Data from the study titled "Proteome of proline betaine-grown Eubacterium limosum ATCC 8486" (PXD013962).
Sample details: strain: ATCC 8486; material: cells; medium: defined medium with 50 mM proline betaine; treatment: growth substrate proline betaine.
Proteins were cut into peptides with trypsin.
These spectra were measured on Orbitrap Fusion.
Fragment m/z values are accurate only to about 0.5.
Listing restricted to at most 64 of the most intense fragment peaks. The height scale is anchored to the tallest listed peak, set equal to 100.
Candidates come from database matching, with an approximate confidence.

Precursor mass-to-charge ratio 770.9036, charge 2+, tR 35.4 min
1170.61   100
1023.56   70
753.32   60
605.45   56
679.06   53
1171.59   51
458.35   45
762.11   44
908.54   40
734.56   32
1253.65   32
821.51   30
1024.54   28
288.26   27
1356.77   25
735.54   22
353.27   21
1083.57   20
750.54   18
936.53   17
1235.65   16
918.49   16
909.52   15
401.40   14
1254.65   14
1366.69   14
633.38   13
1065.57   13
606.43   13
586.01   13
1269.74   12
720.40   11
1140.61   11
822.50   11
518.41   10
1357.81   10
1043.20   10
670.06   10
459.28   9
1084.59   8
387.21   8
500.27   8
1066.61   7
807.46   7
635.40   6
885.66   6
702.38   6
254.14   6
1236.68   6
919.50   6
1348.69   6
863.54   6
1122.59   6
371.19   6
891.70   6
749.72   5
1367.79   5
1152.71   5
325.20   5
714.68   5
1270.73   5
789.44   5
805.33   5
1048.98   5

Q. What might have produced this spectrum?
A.
1) AISVFDSSEFGILR [very strong, 99%]

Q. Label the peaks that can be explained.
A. 254.14 b3-H2O, 288.26 y2, 353.27 b4-H2O, 371.19 b4, 401.40 y3, 458.35 y4, 459.28 y4 iso1, 500.27 b5-H2O, 518.41 b5, 586.01 y10²⁺, 605.45 y5, 606.43 y5 iso1, 633.38 b6, 635.40 y11²⁺, 670.06 y12-H2O²⁺, 679.06 y12²⁺, 702.38 b7-H2O, 720.40 b7, 734.56 y6, 762.11 parent-H2O²⁺, 789.44 b8-H2O, 807.46 b8, 821.51 y7, 822.50 y7 iso1, 908.54 y8, 909.52 y8 iso1, 918.49 b9-H2O, 936.53 b9, 1023.56 y9, 1024.54 y9 iso1, 1065.57 b10-H2O, 1066.61 b10-H2O iso1, 1083.57 b10, 1084.59 b10 iso1, 1122.59 b11-H2O, 1140.61 b11, 1152.71 y10-H2O, 1170.61 y10, 1171.59 y10 iso1, 1235.65 b12-H2O, 1253.65 b12, 1254.65 b12 iso1, 1269.74 y11, 1270.73 y11 iso1, 1348.69 b13-H2O, 1356.77 y12, 1357.81 y12 iso1, 1366.69 b13, 1367.79 b13 iso1

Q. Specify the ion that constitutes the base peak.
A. m/z 1170.61 is labelled y10, which refers to the last 10 residues (FDSSEFGILR), charge 1+.

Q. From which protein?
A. Amino acid-binding protein (B2M23_18580, A0A0U3FR85), residues 33 to 46 (other genes whose proteins hold it: 1).